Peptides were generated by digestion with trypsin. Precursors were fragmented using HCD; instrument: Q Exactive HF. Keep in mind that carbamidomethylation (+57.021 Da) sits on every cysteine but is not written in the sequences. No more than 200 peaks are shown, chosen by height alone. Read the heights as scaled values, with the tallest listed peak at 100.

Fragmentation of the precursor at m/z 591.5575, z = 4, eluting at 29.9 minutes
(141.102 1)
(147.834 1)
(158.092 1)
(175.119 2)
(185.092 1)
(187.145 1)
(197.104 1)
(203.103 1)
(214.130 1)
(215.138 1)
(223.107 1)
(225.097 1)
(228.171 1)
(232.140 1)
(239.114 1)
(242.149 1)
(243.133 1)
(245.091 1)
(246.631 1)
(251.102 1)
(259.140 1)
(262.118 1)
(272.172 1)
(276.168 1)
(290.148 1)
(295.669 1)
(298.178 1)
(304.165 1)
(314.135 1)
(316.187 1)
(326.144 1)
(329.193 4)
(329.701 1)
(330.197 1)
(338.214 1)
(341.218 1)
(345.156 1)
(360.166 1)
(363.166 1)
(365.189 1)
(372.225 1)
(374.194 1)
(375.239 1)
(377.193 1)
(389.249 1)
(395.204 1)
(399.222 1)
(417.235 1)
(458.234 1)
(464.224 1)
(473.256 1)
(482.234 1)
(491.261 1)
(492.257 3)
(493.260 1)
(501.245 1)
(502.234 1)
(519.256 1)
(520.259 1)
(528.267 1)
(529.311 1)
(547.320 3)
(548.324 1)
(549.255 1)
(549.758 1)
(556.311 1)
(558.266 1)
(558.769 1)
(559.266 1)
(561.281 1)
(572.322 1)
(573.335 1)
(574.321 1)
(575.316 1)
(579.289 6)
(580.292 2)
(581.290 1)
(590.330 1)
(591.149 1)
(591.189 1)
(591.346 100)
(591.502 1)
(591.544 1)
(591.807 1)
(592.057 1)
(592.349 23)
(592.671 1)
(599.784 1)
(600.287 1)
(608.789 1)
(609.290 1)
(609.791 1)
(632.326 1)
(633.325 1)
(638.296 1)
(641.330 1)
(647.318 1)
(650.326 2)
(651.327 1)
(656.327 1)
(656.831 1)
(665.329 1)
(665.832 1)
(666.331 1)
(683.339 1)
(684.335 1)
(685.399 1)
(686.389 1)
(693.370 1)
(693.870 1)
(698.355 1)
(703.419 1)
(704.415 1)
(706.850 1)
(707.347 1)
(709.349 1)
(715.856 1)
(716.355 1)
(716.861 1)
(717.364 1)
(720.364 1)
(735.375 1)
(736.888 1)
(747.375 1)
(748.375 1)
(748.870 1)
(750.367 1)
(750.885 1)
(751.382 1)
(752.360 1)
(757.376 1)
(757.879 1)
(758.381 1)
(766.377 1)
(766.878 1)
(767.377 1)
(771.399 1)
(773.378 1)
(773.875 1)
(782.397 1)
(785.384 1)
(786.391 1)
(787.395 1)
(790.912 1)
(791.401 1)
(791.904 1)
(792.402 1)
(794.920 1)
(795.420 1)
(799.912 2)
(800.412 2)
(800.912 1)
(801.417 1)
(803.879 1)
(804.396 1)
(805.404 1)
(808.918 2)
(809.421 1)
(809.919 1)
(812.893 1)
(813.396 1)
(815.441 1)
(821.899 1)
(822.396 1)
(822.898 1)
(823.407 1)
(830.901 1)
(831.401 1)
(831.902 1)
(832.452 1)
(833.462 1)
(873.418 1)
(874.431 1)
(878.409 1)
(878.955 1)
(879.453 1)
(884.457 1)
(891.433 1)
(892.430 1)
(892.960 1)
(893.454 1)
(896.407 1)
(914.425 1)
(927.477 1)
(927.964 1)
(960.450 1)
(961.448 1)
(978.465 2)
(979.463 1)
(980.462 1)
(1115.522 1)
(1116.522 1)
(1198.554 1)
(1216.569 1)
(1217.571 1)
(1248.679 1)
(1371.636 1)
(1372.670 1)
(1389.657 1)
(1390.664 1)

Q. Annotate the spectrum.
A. [(579.289, "y5"), (329.193, "y3"), (492.257, "y4"), (978.465, "y10"), (650.326, "y6"), (808.918, "b15^2"), (799.912, "b15-H2O^2"), (580.292, "y5 isotope"), (800.412, "b15-H2O^2 isotope"), (574.321, "b10^2"), (766.377, "y15^2"), (809.421, "b15^2 isotope"), (891.433, "y9"), (223.107, "internal SY-CO"), (979.463, "y10 isotope"), (804.396, "y8"), (766.878, "y15^2 isotope"), (830.901, "y16^2"), (831.401, "y16^2 isotope"), (1115.522, "y11"), (228.171, "b2"), (715.856, "y14^2"), (822.396, "y16-H2O^2 isotope"), (821.899, "y16-H2O^2"), (558.266, "y11^2"), (665.329, "y13^2"), (608.789, "y12^2"), (747.375, "y7"), (215.138, "internal TL"), (330.197, "y3 isotope"), (572.322, "b5-H2O"), (1216.569, "y12"), (493.260, "y4 isotope"), (651.327, "y6 isotope"), (703.419, "b6"), (549.255, "y11-H2O^2"), (716.355, "y14^2 isotope"), (558.769, "y11^2 isotope"), (757.879, "y15-H2O^2 isotope"), (767.377, "y15^2 2nd isotope"), (262.118, "internal FN"), (187.145, "internal TL-CO"), (757.376, "y15-H2O^2"), (239.114, "internal TH"), (800.912, "b15-H2O^2 2nd isotope"), (363.166, "internal FNT"), (892.430, "y9 isotope"), (203.103, "internal TT"), (809.919, "b15^2 2nd isotope"), (748.375, "y7 isotope"), (832.452, "b7"), (609.290, "y12^2 isotope"), (417.235, "internal TTLT"), (960.450, "y10-H2O"), (599.784, "y12-H2O^2"), (374.194, "y7^2"), (1116.522, "y11 isotope"), (197.104, "internal HS-CO"), (246.631, "y4^2"), (185.092, "internal TT-H2O"), (706.850, "y14-H2O^2"), (298.178, "internal TTL-H2O"), (771.399, "b14-H2O^2"), (365.189, "y7-H2O^2"), (600.287, "y12-H2O^2 isotope"), (707.347, "y14-H2O^2 isotope"), (805.404, "y8 isotope"), (491.261, "internal KFNT"), (375.239, "b3"), (464.224, "internal SYGR"), (251.102, "internal SY"), (822.898, "y16-H2O^2 2nd isotope"), (961.448, "y10-H2O isotope"), (345.156, "internal FNT-H2O"), (927.477, "b18-H2O^2"), (665.832, "y13^2 isotope"), (980.462, "y10 2nd isotope"), (1217.571, "y12 isotope"), (561.281, "y5-H2O"), (666.331, "y13^2 2nd isotope"), (801.417, "b15-H2O^2 3rd isotope"), (377.193, "internal YGR"), (225.097, "internal HS"), (656.327, "y13-H2O^2"), (736.888, "b13^2"), (685.399, "b6-H2O"), (290.148, "y5^2"), (873.418, "y9-H2O"), (693.370, "b12^2"), (831.902, "y16^2 2nd isotope"), (549.758, "y11-H2O^2 isotope"), (716.861, "y14^2 2nd isotope"), (609.791, "y12^2 2nd isotope"), (892.960, "b17^2"), (1198.554, "y12-H2O"), (884.457, "b17-NH3^2"), (272.172, "y2"), (833.462, "b7 isotope"), (243.133, "internal LE"), (823.407, "y16-H2O^2 3rd isotope"), (559.266, "y11^2 2nd isotope"), (214.130, "internal GR"), (295.669, "b5^2"), (276.168, "internal KF"), (326.144, "internal THS"), (581.290, "y5 2nd isotope"), (717.364, "y14^2 3rd isotope"), (758.381, "y15-H2O^2 2nd isotope"), (927.964, "b18-NH3^2"), (656.831, "y13-H2O^2 isotope"), (1248.679, "b11"), (693.870, "b12^2 isotope"), (686.389, "b6-NH3"), (316.187, "internal TTL")]

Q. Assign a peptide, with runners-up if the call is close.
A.
  VKFNTLETTLTHSSGPASYGRP | 0.99